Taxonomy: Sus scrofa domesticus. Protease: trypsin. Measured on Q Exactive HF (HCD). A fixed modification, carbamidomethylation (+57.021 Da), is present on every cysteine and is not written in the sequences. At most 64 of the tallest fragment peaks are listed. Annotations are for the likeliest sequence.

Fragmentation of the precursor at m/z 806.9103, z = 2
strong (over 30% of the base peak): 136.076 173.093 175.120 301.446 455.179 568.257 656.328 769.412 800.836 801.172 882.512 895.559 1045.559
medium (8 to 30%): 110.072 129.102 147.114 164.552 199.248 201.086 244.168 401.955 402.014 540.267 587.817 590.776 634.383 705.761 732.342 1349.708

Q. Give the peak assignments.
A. 769.412 = y6 | 656.328 = y5 | 455.179 = b4 | 1045.559 = y8 | 882.512 = y7 | 568.257 = b5 | 136.076 = immonium Y | 175.120 = y1 | 540.267 = a5 | 110.072 = immonium H

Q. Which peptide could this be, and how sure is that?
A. [Gln->pyro-Glu]-QLDDLYLIAICHR
Conf.: 99%

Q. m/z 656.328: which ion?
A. The ion y5 gives the peak at m/z 656.328; it corresponds to the last 5 residues (AICHR), charge 1+.

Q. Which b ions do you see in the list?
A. b4 and b5.

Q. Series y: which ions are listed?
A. y1, y5, y6, y7 and y8.

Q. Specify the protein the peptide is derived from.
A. m7GpppX diphosphatase (DCPS, Q8MIZ3), residues 212 to 224; the same sequence is also encoded elsewhere (other genes: 1).